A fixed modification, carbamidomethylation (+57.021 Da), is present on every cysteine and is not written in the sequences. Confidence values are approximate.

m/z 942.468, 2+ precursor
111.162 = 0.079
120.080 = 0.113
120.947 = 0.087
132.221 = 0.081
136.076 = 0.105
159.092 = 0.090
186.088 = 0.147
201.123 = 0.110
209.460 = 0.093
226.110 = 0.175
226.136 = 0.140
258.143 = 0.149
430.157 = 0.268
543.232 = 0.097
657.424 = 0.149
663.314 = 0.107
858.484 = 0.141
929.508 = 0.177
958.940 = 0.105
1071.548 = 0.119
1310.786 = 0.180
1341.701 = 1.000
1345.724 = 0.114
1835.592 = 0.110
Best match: NADELPTDVAGGEVLLDR, fairly confident, 90%
PTMs: none | Elemental formula: C79H130N22O31 | Share of listed intensity explained: 40% | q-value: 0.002 | Protein match: Spectrin alpha chain, erythrocytic 1 (SPTA1, P02549) | Measured neutral mass: 1882.921 Da | Residues the ladder does not order: N1-A2, D3-E4, P6-V9, A10-R18
Interpreted peaks:
ion	m/z
y(9)	929.508
y(13)	1341.701
b(2)	186.088
b(4)	430.157

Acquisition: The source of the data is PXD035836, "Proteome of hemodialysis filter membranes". Sample species: Homo sapiens. Conditions of this sample: material: hemodialysis membrane eluate; clinical group: end stage renal disease; treatment: hemodialysis; extract: chaotropic buffer elution; time: day 9; method: Orbitrap Exploris 480 with FAIMS. The digestion used trypsin. Precursor fragmentation: HCD.